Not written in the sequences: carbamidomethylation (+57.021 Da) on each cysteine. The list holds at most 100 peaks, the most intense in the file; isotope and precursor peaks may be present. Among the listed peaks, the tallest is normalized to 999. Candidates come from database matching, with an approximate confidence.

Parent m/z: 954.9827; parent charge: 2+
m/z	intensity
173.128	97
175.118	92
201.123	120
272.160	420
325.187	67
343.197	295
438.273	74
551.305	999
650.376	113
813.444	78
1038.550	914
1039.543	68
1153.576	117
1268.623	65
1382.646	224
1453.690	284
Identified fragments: 173.13 a_2, 175.12 y_1, 201.12 b_2, 272.16 b_3, 325.19 b_4-H2O, 343.20 b_4, 438.27 b_5-H2O, 551.31 y_5, 650.38 y_6, 813.44 y_7, 1038.55 y_9, 1153.58 y_10, 1268.62 y_11, 1382.65 y_12, 1453.69 y_13
Top candidate: SLAALANDDPQYVPAAHR (confidence 0.99)
Mods: none
Precursor mass error: +1.0 ppm
Intensity explained: 98%
Bond coverage: 12 of 17
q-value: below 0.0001
Order not shown by the fragments: S1-L2, P10-Q11, P14-H17

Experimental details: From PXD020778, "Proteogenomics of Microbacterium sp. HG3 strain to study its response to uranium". Species sampled: Microbacterium sp. Sample conditions: strain: HG3. Protease used: trypsin. Instrument: Q Exactive HF.